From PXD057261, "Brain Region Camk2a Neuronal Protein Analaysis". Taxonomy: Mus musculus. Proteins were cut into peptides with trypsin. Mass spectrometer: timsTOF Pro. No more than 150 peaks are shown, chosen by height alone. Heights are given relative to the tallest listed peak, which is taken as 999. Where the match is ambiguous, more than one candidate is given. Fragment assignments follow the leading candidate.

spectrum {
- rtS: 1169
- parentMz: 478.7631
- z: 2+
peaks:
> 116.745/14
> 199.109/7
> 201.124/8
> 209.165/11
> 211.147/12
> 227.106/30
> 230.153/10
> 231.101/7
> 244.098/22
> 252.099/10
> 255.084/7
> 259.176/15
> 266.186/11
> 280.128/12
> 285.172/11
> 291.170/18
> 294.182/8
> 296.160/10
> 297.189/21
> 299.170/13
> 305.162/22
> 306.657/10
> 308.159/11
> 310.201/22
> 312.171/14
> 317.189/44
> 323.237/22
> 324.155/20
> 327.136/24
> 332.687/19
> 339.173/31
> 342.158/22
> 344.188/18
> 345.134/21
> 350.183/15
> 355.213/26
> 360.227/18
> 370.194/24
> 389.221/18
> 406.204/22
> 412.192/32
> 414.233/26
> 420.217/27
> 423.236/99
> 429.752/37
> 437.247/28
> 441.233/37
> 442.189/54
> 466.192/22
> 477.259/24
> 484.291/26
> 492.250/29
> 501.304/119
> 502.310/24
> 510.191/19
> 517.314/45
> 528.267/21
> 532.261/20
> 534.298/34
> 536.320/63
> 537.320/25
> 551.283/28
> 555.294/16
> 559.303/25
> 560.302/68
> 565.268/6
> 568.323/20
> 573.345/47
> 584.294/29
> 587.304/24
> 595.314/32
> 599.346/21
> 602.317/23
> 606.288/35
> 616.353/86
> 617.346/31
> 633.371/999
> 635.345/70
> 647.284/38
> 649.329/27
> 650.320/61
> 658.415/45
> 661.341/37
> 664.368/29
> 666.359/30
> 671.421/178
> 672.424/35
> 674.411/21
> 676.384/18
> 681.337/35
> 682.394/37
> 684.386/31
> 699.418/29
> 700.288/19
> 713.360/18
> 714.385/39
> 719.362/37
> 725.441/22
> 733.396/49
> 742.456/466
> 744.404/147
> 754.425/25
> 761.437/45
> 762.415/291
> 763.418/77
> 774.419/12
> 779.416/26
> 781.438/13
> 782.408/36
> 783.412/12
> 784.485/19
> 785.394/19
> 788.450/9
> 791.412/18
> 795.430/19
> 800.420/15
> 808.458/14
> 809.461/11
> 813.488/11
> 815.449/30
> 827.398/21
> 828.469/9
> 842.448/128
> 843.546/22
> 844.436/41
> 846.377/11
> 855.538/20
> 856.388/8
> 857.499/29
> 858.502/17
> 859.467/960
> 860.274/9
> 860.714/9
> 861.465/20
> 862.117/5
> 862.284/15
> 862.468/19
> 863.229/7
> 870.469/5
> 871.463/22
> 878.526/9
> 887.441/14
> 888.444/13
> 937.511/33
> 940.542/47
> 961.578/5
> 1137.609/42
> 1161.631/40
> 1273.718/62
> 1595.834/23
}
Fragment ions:
y3 423.236
y4 536.320
y5 633.371
y5++ 317.189
y6 762.415
y7 859.467
b3 324.155
b5 534.298
b6 635.345
b7 782.408
y2-NH3 305.162
y3-NH3 406.204
y6-H2O 744.404
y7-NH3 842.448
a3 296.160
int(EPLT) 441.233
y4 isotope 537.320
y6 isotope 763.418
b7 isotope 783.412
Rank 1: PPEPLTFR
P(correct): 0.99
Lower-ranked matches: -
Mods: none
Monoisotopic mass: 955.5127 Da
Explained intensity: 45%
Cleavages seen: 7 of 7
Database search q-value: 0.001
Protein's organism: Mus musculus
Order taken from the database: none